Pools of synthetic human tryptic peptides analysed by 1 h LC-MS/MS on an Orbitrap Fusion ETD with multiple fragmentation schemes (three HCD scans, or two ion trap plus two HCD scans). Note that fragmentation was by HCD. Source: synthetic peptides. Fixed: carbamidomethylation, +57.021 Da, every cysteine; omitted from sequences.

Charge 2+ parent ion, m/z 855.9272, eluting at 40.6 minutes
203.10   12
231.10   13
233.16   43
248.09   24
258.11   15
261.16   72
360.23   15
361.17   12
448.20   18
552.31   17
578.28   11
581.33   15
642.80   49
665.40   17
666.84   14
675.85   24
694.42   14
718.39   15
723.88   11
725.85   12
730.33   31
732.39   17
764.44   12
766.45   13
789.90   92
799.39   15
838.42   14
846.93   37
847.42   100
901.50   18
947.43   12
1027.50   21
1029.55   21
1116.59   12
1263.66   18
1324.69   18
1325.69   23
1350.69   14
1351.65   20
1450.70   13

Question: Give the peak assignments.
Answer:
y2: 248.09
y3: 361.17
y4: 448.20
y8: 947.43
y11: 1351.65
y12: 1450.70
y12^2: 725.85
y13^2: 799.39
b2: 261.16
b3: 360.23
b6: 764.44
b7: 901.50
b8: 1029.55
b9: 1116.59
b10: 1263.66
b11: 1350.69
b11^2: 675.85
b12^2: 732.39
b13^2: 789.90
b11-H2O^2: 666.84
b12-NH3^2: 723.88
a2: 233.16
precursor-H2O^2: 846.93
precursor-NH3^2: 847.42

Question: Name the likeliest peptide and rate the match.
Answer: LFVEKFHQSFSLDN (very strong)

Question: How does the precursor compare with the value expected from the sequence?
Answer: Error -0.9 ppm vs. calculated m/z 855.9279.

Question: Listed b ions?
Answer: b2, b3, b6, b7, b8, b9, b10, b11, b12 and b13.

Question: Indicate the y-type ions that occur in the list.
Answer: y2, y3, y4, y8, y11, y12 and y13.

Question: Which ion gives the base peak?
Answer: m/z: 847.42 | Ion: precursor-NH3^2 | Description: the whole peptide after loss of ammonia